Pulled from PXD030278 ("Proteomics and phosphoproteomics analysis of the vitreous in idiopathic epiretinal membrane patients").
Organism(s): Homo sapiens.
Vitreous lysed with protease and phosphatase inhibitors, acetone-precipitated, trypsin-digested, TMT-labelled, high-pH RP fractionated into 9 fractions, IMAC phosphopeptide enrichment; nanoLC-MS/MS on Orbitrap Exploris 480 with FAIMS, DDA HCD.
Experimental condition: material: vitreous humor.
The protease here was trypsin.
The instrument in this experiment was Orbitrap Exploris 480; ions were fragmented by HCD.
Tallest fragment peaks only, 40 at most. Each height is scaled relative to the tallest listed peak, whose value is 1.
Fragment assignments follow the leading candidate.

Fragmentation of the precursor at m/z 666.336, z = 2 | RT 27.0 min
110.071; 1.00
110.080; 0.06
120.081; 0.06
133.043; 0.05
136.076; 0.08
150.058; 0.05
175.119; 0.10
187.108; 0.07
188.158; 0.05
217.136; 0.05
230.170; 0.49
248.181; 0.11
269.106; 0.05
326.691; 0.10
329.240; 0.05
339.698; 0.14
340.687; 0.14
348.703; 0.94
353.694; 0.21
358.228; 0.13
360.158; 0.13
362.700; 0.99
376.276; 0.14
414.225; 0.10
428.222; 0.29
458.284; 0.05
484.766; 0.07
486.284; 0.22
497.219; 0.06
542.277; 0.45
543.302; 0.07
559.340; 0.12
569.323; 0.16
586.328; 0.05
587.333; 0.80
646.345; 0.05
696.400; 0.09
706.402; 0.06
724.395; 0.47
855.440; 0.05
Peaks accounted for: 150.058 (y1 +M), 358.228 (b1 +(+229.16)-Q), 486.284 (b2 +Q), 587.333 (b3 +T), 724.395 (b4 +H), 362.700 (b4(2+)), 855.440 (b5 +M), 428.222 (b5(2+)), 484.766 (b6(2+) +L), 542.277 (b7(2+) +D), 569.323 (b3-18), 353.694 (b4-18(2+)), 559.340 (a3), 696.400 (a4), 269.106 (internal-HM), 360.158 (internal-MLD), 497.219 (internal-HMLD), 110.071 (Imm-H), 230.170 (whole tag)
First choice: (+229.16)-QQTHMLDVM (99%)
Modified residues: a TMT 6/10/11-plex tag on the N-terminus; Calculated monoisotopic mass: 1330.6576 Da; Cleavages seen: 8 of 8; Protein: Clusterin (CLU, P10909); Species: Homo sapiens; Peptide ends: one end was not made by the enzyme